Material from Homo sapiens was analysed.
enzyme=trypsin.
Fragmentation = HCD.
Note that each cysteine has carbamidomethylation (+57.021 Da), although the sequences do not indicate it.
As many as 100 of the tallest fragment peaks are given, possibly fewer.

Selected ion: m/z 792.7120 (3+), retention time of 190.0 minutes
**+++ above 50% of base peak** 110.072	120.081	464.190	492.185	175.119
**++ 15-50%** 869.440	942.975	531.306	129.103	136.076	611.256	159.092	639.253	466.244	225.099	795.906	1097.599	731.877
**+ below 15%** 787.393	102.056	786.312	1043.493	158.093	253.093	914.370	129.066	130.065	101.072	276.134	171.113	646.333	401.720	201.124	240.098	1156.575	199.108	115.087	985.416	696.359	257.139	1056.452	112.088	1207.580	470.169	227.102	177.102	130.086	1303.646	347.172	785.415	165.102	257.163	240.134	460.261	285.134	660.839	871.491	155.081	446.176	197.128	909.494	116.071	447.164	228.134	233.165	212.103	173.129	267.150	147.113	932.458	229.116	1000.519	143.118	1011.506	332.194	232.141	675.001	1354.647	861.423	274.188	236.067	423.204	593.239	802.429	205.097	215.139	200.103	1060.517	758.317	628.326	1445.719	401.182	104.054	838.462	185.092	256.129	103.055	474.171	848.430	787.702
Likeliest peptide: [Gln->pyro-Glu]-QQDHFFQAAFLEERDAWVR
Confidence: high
Chemical formula: C109H150N30O31 | Theoretical neutral mass: 2375.1083 Da | Explained intensity: 71% | Cleavages seen: 15 of 18 | Stretches of unproven order: Q1-Q2, F10-L11, A16-W17
Interpreted peaks: 101.072 (imm(Q)), 102.056 (imm(E)), 110.072 (imm(H)), 112.088 (imm(R-17)), 120.081 (imm(F)), 158.093 (y1-17), 159.092 (imm(W)), 175.119 (y1), 200.103 (int(QA)), 212.103 (a2), 225.099 (int(DH-28)), 240.098 (b2), 253.093 (int(DH)), 257.139 (int(HF-28)), 257.163 (y2-17), 274.188 (y2), 276.134 (int(FQ)), 285.134 (int(HF)), 332.194 (int(AFL)), 347.172 (int(FQA)), 401.720 (y6^2), 423.204 (int(FFQ)), 464.190 (a4), 466.244 (y7^2), 474.171 (b4-18), 492.185 (b4), 531.306 (y4), 611.256 (a5), 628.326 (y5-18), 639.253 (b5), 646.333 (y5), 660.839 (y10^2), 696.359 (y11^2), 731.877 (y12^2), 785.415 (y6-17), 787.393 (y13-17^2), 795.906 (y13^2), 802.429 (y6), 869.440 (y14^2), 942.975 (y15^2), 985.416 (b8), 1011.506 (y16^2), 1043.493 (y8-17), 1056.452 (b9), 1060.517 (y8), 1156.575 (y9-17), 1303.646 (y10-17), 1445.719 (y12-17)